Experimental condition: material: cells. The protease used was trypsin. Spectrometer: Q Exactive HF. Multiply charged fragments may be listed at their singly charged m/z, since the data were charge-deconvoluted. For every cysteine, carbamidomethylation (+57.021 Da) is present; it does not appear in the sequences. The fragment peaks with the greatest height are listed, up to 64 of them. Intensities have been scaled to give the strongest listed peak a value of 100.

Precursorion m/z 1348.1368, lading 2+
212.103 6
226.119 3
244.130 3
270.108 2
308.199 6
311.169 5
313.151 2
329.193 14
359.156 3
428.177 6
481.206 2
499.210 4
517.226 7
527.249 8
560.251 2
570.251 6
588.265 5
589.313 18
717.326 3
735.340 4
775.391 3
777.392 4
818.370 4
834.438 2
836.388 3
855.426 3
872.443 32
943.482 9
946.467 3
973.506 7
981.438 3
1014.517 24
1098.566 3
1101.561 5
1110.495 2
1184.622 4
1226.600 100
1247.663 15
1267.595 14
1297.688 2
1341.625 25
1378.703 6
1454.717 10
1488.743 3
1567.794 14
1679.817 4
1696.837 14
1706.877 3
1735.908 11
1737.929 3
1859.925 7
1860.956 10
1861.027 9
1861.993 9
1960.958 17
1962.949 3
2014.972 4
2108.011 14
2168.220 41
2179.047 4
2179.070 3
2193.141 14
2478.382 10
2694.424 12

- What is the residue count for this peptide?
  25 residues long.

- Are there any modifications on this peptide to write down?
  None.

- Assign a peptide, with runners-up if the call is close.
  * ADATSAAFTYELLDPDAAPWPYPGR 99%

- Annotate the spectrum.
  y(3) = 329.193 | b(4) = 359.156 | b(5)-H2O = 428.177 | b(6)-H2O = 499.210 | b(6) = 517.226 | b(7)-H2O = 570.251 | b(7) = 588.265 | y(5) = 589.313 | b(8)-H2O = 717.326 | b(8) = 735.340 | y(6) = 775.391 | b(9)-H2O = 818.370 | b(9) = 836.388 | y(7)-NH3 = 855.426 | y(7) = 872.443 | y(8) = 943.482 | b(10)-H2O = 981.438 | y(9) = 1014.517 | y(11) = 1226.600 | y(12) = 1341.625 | y(13) = 1454.717 | y(14) = 1567.794 | y(15)-NH3 = 1679.817 | y(15) = 1696.837 | y(17) = 1960.958 | y(18) = 2108.011 | y(19) = 2179.047

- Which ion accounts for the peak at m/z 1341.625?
  The m/z 1341.625 peak is y(12), meaning the last 12 residues (DPDAAPWPYPGR), charge 1+.

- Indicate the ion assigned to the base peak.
  Identity of m/z 1226.600: y(11) - the last 11 residues (PDAAPWPYPGR), charge 1+.